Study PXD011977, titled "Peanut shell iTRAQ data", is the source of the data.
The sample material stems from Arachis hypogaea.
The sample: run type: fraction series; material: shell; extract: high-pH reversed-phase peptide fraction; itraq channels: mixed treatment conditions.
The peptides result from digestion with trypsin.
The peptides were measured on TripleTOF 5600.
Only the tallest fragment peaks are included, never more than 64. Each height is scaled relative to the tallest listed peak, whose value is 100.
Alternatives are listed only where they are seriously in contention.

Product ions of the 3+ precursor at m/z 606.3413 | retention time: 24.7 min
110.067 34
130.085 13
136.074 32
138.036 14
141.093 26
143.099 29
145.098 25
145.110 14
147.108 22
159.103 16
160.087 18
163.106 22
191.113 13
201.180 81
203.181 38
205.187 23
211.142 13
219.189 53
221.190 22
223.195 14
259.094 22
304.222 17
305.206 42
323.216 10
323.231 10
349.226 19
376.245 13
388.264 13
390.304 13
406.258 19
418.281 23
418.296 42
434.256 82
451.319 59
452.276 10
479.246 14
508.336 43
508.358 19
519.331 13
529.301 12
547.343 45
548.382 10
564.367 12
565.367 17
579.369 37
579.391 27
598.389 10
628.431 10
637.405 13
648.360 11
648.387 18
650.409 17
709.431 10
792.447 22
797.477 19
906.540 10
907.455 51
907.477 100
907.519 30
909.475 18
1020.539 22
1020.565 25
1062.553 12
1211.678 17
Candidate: [+304.2054]-EITGSDIFAAGK[+304.2054]
Confidence: 99%
Runners-up: nothing close
Molecular formula: C67[13C]14H133N19[15N]2O25 | Theoretical neutral mass: 1816.0192 Da | Precursor error: -9.4 ppm | Matched intensity: 31% | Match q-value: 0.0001 | Order taken from the database: G4-S5
Peak labels:
110.067 34 none
130.085 13 none
136.074 32 none
138.036 14 none
141.093 26 none
143.099 29 none
145.098 25 none
145.110 14 none
147.108 22 none
159.103 16 none
160.087 18 none
163.106 22 none
191.113 13 none
201.180 81 none
203.181 38 none
205.187 23 none
211.142 13 none
219.189 53 none
221.190 22 none
223.195 14 none
259.094 22 none
304.222 17 none
305.206 42 none
323.216 10 none
323.231 10 none
349.226 19 none
376.245 13 none
388.264 13 none
390.304 13 none
406.258 19 a1
418.281 23 none
418.296 42 none
434.256 82 b1
451.319 59 y1
452.276 10 none
479.246 14 none
508.336 43 y2
508.358 19 none
519.331 13 none
529.301 12 none
547.343 45 b2
548.382 10 none
564.367 12 none
565.367 17 none
579.369 37 y3
579.391 27 none
598.389 10 none
628.431 10 none
637.405 13 none
648.360 11 none
648.387 18 b3
650.409 17 y4
709.431 10 none
792.447 22 b5
797.477 19 y5
906.540 10 none
907.455 51 none
907.477 100 b6
907.519 30 none
909.475 18 none
1020.539 22 b7
1020.565 25 none
1062.553 12 none
1211.678 17 none